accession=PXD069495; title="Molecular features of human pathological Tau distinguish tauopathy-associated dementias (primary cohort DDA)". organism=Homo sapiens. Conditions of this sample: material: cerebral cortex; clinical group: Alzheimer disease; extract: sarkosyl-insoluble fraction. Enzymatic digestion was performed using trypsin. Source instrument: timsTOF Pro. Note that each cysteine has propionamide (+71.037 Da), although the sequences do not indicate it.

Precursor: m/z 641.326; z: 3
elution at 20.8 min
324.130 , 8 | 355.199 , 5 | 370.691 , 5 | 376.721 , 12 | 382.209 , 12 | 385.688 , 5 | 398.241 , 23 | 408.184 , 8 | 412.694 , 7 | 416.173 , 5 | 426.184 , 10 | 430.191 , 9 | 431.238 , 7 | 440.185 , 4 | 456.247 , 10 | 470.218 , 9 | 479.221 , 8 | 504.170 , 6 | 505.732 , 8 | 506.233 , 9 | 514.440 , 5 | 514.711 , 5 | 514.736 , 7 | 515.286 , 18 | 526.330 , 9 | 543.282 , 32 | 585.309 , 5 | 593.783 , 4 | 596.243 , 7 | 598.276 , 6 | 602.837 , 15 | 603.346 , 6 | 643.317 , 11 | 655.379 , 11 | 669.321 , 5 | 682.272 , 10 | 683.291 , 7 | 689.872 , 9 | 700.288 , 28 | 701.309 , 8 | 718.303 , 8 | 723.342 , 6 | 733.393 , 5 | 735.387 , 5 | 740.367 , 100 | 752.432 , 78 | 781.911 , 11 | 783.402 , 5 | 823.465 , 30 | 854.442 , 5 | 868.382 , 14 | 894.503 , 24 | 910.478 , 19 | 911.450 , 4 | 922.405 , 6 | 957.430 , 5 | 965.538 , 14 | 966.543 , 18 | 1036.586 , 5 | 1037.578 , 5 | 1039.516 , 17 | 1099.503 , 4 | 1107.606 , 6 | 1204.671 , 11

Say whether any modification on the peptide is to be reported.
No reportable modification.

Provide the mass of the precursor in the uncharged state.
It comes to 1920.956 Da, via (m/z − 1.00728) × 3.

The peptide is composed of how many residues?
It has 21 residues.

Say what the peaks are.
398.24 y4+; 526.33 y5+ +K; 655.38 y6+ +E; 752.43 y7+ +P; 376.72 y7++; 823.47 y8+ +A; 894.50 y9+ +A; 965.54 y10+ +A; 1036.59 y11+ +A; 1107.61 y12+ +A; 1204.67 y13+ +P; 602.84 y13++; 689.87 y15++ +SS; 733.39 y16++ +S; 781.91 y17++ +P; 718.30 b8+; 957.43 b11+ +PAA; 1099.50 b13+ +AA; 440.19 b5-NH3+; 700.29 b8-H2O+; 868.38 b10-H2O+; 355.20 internal PEK; 382.21 internal PAAAA

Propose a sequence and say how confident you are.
{"QSSGPSSSPAAAAAPEKPGPK": "99%"}

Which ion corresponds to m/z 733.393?
It is y16++ at m/z 733.393: the last 16 residues (SSSPAAAAAPEKPGPK), charge 2+.

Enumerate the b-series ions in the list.
b8, b11 and b13.

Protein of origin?
CAP-Gly domain-containing linker protein 2 (CLIP2, Q9UDT6), residues 47 to 67.